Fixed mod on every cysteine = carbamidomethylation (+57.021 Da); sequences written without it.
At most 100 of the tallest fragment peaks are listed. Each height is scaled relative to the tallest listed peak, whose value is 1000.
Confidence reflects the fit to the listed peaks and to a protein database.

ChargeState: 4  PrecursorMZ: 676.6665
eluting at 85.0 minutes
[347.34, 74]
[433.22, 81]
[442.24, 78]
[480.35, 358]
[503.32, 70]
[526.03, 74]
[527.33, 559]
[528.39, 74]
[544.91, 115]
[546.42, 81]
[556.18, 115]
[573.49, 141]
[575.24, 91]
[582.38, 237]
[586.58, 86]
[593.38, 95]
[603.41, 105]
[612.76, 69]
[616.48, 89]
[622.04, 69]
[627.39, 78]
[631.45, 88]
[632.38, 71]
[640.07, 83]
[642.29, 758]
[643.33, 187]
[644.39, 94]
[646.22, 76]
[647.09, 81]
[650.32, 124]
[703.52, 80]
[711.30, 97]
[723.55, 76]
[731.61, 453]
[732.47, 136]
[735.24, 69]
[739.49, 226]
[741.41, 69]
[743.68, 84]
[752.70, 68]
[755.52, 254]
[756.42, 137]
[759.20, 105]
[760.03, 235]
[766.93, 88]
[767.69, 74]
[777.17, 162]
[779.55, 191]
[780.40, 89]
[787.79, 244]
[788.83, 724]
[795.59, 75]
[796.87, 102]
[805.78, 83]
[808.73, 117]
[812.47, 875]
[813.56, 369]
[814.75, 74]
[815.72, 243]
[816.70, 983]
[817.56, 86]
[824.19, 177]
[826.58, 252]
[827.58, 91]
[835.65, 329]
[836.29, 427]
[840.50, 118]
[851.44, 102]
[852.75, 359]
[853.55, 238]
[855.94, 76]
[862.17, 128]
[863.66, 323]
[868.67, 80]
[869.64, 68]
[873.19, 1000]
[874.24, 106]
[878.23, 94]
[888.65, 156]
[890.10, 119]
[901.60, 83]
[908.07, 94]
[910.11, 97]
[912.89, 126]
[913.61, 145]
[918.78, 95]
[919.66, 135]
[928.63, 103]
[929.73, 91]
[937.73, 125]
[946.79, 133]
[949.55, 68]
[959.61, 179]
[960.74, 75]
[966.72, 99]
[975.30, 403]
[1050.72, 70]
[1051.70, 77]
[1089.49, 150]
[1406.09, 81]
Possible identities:
1) IIIPQDVGLTILKGAVLFGLDPAVIK | 0.99
PTMs: none
Formula: C129H219N29O33
Calculated monoisotopic mass: 2702.6350 Da
Error: +0.7 ppm
Intensity explained: 52%
Measured neutral mass: 2702.637 Da
Order not fixed by the main ion series: P4-V7, I11-K13, P22-K26
Annotated peaks:
y9 2+	480.35
y5	527.33
y5 13C	528.39
y11 2+	586.58
y12 2+	622.04
y6	642.29
y6 13C	643.33
y13 2+	650.32
b14 2+	731.61
y7	755.52
y7 13C	756.42
b15 2+	766.93
b7	779.55
b7 13C	780.40
y23 3+	788.83
y8-NH3	795.59
y8	812.47
y8 13C	813.56
b16 2+	816.70
b8	836.29
b17 2+	873.19
y17 2+	878.23
b18-H2O 2+	937.73
b18 2+	946.79
b9	949.55
y9	959.61
y9 13C	960.74
b19 2+	975.30
b10	1050.72
b21 2+	1089.49

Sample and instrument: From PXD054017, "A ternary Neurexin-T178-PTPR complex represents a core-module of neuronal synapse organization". Organisms in this study: Mus musculus and Rattus norvegicus. Recorded for this sample: material: brain membrane fraction; treatment: affinity purification with anti-GBRG2; method: Orbitrap Elite, CID top10. The proteins had been digested by trypsin. Fragment tolerance: 0.5 m/z.